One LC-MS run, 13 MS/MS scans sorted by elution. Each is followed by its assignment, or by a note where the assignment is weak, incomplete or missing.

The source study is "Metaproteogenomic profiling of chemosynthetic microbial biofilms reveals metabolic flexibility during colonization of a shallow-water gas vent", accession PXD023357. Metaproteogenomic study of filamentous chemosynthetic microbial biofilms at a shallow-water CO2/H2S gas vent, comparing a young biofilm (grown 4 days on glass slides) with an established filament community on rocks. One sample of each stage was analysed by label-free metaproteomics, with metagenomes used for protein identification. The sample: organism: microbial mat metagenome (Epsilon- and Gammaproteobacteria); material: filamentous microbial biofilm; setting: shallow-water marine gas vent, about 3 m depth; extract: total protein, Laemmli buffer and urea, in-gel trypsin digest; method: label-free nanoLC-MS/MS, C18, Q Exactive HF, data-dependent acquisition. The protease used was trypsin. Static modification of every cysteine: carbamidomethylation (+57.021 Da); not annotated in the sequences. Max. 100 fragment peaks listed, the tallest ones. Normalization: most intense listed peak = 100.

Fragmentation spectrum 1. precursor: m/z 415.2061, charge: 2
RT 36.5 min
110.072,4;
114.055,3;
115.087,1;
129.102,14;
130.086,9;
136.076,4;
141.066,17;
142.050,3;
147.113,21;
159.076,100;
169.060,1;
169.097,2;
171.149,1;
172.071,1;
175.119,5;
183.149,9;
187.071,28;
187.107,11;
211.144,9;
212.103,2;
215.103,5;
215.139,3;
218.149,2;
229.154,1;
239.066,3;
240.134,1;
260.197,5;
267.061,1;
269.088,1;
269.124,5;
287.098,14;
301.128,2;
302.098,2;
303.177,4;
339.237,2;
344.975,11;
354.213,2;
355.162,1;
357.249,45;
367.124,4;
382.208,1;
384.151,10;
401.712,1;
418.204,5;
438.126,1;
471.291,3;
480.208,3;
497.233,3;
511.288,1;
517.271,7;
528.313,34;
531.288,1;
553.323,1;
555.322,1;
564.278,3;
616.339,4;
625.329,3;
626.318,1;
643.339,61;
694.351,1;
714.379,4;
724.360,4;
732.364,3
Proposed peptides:
* DADGNPLK, probability 99%
Elemental formula: C34H56N10O14
Observed mass: 828.398 Da
Assigned peaks:
129.102	y(1)-H2O
130.086	y(1)-NH3
147.113	y(1)
159.076	a(2)
169.060	b(2)-H2O
172.071	int GN
183.149	int PL-CO
187.071	b(2)
211.144	int PL
212.103	int NP
260.197	y(2)
269.124	int GNP
287.098	int DGN
302.098	b(3)
339.237	y(3)-H2O
357.249	y(3)
382.208	int GNPL
384.151	int DGNP
471.291	y(4)
511.288	y(5)-NH3
528.313	y(5)
625.329	y(6)-H2O
626.318	y(6)-NH3
643.339	y(6)
714.379	y(7)

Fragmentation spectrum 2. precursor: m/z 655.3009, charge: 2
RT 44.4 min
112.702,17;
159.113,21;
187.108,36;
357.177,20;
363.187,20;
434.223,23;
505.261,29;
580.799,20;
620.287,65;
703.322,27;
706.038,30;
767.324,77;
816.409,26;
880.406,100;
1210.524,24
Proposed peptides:
* VSNELM(+15.99)DAATDK, probability 99%
Elemental formula: C52H88N14O23S
Observed mass: 1308.587 Da
Assigned peaks:
159.113	a(2)
187.108	b(2)
357.177	int NEL
363.187	y(3)
434.223	y(4)
505.261	y(5)
620.287	y(6)
703.322	y(7)-CH4SO
767.324	y(7)
816.409	y(8)-CH4SO
880.406	y(8)
1210.524	y(11)

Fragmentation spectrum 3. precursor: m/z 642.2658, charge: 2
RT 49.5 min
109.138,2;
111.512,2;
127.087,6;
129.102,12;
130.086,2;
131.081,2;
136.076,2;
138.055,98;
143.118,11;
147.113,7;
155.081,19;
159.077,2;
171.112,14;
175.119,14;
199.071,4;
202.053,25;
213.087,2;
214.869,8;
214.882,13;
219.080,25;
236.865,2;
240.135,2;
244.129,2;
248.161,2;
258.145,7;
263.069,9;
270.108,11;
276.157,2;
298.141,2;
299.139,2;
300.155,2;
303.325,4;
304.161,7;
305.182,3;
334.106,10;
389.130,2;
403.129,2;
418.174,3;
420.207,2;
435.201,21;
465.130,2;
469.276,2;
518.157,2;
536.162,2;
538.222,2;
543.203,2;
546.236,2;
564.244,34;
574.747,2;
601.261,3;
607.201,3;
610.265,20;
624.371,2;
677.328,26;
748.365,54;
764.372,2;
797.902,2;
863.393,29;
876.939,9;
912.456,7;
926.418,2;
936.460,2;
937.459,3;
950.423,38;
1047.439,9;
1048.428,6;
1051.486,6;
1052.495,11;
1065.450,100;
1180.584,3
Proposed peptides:
* AM(+15.99)DSDAIEMER, probability 99%
Elemental formula: C49H82N14O22S2
Observed mass: 1282.517 Da
Assigned peaks:
155.081	b(2)-CH4SO
175.119	y(1)
219.080	b(2)
263.069	int M(+15.99)D
270.108	b(3)-CH4SO
300.155	int DAI
304.161	y(2)
334.106	b(3)
389.130	int DSDA
403.129	b(4)-H2O
418.174	y(3)-NH3
435.201	y(3)
465.130	int M(+15.99)DSD
518.157	b(5)-H2O
536.162	b(5)
543.203	b(6)-CH4SO
546.236	y(4)-H2O
564.244	y(4)
607.201	b(6)
610.265	precursor-CH4SO++
677.328	y(5)
748.365	y(6)
863.393	y(7)
950.423	y(8)
1047.439	y(9)-H2O
1048.428	y(9)-NH3
1065.450	y(9)

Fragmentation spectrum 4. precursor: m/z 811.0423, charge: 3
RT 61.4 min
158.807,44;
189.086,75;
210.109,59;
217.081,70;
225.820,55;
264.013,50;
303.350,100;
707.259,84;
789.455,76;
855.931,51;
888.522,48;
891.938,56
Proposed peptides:
* SEDGNFANSQNDTYVSGTQIKR, probability 60%
Observed mass: 2430.105 Da
Assigned peaks:
189.086	a(2)
217.081	b(2)
789.455	y(7)
855.931	y(15)++
888.522	y(8)

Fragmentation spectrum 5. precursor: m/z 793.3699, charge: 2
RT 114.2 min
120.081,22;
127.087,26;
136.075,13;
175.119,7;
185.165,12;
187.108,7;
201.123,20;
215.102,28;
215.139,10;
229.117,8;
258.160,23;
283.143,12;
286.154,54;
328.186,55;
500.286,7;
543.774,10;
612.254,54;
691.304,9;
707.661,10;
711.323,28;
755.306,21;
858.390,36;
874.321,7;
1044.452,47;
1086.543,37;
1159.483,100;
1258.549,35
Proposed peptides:
* VDIVDGEFVGCYGR, probability 99%
Elemental formula: C69H104N18O23S
Observed mass: 1584.725 Da
Assigned peaks:
120.081	imm. F
136.075	imm. Y
175.119	y(1)
187.108	a(2)
201.123	int DI-CO
215.102	b(2)
229.117	int DI
328.186	b(3)
612.254	y(5)
711.323	y(6)
858.390	y(7)
1044.452	y(9)
1159.483	y(10)
1258.549	y(11)

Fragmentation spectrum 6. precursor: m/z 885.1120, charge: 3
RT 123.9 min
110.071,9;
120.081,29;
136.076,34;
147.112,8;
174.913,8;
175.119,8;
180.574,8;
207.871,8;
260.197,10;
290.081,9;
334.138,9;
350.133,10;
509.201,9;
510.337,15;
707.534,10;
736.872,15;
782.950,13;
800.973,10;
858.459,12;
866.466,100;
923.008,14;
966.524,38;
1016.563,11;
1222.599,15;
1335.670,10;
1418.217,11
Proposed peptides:
* FGECEVSLPGGCAIGQRPIDLHLK, probability 90%
Elemental formula: C115H185N33O35S2
Observed mass: 2652.314 Da
Assigned peaks:
110.071	imm. H
120.081	imm. F
147.112	y(1)
260.197	y(2)
290.081	int EC
334.138	b(3)
510.337	y(4)
866.466	y(16)++
923.008	y(17)++
966.524	y(18)++

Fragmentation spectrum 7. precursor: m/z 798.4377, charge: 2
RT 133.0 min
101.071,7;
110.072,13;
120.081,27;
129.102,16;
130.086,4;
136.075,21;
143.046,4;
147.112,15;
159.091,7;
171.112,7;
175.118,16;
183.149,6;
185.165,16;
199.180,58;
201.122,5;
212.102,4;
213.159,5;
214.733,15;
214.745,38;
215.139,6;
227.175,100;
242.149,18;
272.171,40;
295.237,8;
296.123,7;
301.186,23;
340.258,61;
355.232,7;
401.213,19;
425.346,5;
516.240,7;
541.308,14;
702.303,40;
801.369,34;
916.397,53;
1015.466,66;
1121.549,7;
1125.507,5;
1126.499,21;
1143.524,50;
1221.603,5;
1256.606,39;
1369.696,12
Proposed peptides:
* LLLLQVDVGEDEPR, probability 99%
Elemental formula: C70H118N18O24
Observed mass: 1594.861 Da
Assigned peaks:
101.071	imm. Q
175.118	y(1)
199.180	a(2)
227.175	b(2)
242.149	int LQ
272.171	y(2)
340.258	b(3)
355.232	int LLQ
401.213	y(3)
516.240	y(4)
702.303	y(6)
801.369	y(7)
916.397	y(8)
1015.466	y(9)
1125.507	y(10)-H2O
1126.499	y(10)-NH3
1143.524	y(10)
1256.606	y(11)
1369.696	y(12)

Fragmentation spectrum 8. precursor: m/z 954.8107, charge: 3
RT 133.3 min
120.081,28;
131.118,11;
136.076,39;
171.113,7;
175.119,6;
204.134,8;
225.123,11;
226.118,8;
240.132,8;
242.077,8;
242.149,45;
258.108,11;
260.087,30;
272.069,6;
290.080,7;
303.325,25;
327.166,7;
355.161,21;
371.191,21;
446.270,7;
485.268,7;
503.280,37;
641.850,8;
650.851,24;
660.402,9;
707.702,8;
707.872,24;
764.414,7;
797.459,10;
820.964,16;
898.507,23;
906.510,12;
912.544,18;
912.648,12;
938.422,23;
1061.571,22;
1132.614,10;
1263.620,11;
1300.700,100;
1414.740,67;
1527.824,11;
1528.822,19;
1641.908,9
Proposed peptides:
* LQECYGDADGIIINPAAYTHTSIAIR, probability 90%
Elemental formula: C125H196N34O41S
Observed mass: 2861.410 Da
Assigned peaks:
136.076	imm. Y
171.113	int GI
175.119	y(1)
225.123	b(2)-NH3
240.132	int PAA
242.149	b(2)
258.108	int QE
272.069	int EC-H2O
290.080	int EC
371.191	b(3)
641.850	y(12)-H2O++
650.851	y(12)++
660.402	y(6)
707.872	y(13)++
764.414	y(14)++
797.459	y(7)
820.964	y(15)++
898.507	y(8)
1061.571	y(9)
1132.614	y(10)
1300.700	y(12)
1414.740	y(13)
1527.824	y(14)
1528.822	y(14) M+1

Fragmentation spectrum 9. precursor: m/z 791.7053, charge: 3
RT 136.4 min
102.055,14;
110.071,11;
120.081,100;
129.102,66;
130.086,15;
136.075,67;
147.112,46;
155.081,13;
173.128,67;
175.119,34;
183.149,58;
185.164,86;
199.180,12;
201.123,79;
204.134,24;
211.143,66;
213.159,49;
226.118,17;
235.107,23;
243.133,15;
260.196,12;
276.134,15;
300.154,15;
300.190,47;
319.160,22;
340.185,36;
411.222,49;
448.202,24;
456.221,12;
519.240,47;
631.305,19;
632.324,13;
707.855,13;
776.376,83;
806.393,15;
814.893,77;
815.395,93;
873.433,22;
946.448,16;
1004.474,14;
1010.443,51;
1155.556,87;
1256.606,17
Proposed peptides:
* VLPIEAYGIEMM(+15.99)SM(+15.99)GSLAEDGK, probability 50%
* VLPIEAYGIEM(+15.99)MSM(+15.99)GSLAEDGK, probability 40%
Observed mass: 2372.094 Da
Assigned peaks (first sequence):
102.055	imm. E
129.102	y(1)-H2O
130.086	y(1)-NH3
136.075	imm. Y
147.112	y(1)
185.164	a(2)
204.134	y(2)
213.159	b(2)
300.154	int GIE
319.160	y(3)
340.185	int PIE
411.222	int PIEA
448.202	y(4)
519.240	y(5)
631.305	int PIEAYG
632.324	y(6)
776.376	y(8)
946.448	y(10)-CH4SO
1010.443	y(10)

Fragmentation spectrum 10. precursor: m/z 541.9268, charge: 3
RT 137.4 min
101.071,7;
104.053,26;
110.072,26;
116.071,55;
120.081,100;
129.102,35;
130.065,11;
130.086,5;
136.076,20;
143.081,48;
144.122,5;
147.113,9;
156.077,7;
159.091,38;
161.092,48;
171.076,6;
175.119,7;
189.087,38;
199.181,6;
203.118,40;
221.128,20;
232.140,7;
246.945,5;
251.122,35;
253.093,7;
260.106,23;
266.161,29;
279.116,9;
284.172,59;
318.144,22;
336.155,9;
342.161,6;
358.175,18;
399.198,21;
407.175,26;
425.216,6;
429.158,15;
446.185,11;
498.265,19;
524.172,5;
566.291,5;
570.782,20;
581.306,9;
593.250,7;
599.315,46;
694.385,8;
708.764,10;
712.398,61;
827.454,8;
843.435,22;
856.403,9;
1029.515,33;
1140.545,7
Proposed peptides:
* STFMQWMLTVDHK, probability 99%
Elemental formula: C73H110N18O20S2
Observed mass: 1622.759 Da
Assigned peaks:
101.071	imm. Q
104.053	imm. M
110.072	imm. H
120.081	imm. F
129.102	y(1)-H2O
130.086	y(1)-NH3
147.113	y(1)
159.091	imm. W
161.092	a(2)
171.076	b(2)-H2O
189.087	b(2)
251.122	int FM-CO
253.093	int DH
260.106	int MQ
266.161	y(2)-H2O
279.116	int FM
284.172	y(2)
318.144	b(3)-H2O
336.155	b(3)
399.198	y(3)
407.175	int FMQ
446.185	int MQW
498.265	y(4)
570.782	y(9)-NH3++
581.306	y(5)-H2O
593.250	int FMQW
599.315	y(5)
694.385	y(6)-H2O
712.398	y(6)
843.435	y(7)
1029.515	y(8)
1140.545	y(9)-NH3

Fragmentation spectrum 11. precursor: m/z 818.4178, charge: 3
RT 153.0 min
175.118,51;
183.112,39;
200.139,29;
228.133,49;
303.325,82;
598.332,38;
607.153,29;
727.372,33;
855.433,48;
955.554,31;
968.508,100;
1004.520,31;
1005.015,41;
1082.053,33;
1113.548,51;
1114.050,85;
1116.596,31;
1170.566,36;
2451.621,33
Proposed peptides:
* INAM(+15.99)AIRPDMENLLQEFLYR, probability 85%
Elemental formula: C108H173N29O32S2
Observed mass: 2452.232 Da
Assigned peaks:
175.118	y(1)
200.139	a(2)
228.133	b(2)
598.332	y(4)
727.372	y(5)
855.433	y(6)
968.508	y(7)
1004.520	y(16)++
1005.015	y(16)++ M+1
1113.548	y(18)++
1114.050	y(18)++ M+1
1170.566	y(19)++

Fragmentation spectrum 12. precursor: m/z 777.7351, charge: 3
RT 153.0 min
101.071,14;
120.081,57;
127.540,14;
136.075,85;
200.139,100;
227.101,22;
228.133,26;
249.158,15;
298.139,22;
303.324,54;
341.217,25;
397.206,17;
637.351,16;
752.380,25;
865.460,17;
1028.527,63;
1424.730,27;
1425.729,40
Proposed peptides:
* NLIGAFYQPEAVYIDTEFLK, probability 90%
Elemental formula: C111H163N23O32
Observed mass: 2330.183 Da
Assigned peaks:
101.071	imm. Q
120.081	imm. F
136.075	imm. Y
200.139	a(2)
227.101	int PE
228.133	b(2)
298.139	int PEA
341.217	b(3)
397.206	int PEAV
637.351	y(5)
752.380	y(6)
865.460	y(7)
1028.527	y(8)
1424.730	y(12)
1425.729	y(12) M+1

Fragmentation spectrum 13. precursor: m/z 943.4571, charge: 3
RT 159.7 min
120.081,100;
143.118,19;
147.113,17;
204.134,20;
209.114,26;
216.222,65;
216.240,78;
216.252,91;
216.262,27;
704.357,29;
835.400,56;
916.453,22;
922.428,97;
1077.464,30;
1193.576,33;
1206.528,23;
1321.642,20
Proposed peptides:
* AVPTGTQNFMEAFIQGTISMGNDTIGK, probability 90%
Elemental formula: C122H194N32O41S2
Observed mass: 2827.349 Da
Assigned peaks:
120.081	imm. F
143.118	a(2)
147.113	y(1)
204.134	y(2)
704.357	y(7)
835.400	y(8)
916.453	b(9)
922.428	y(9)
1193.576	y(12)
1321.642	y(13)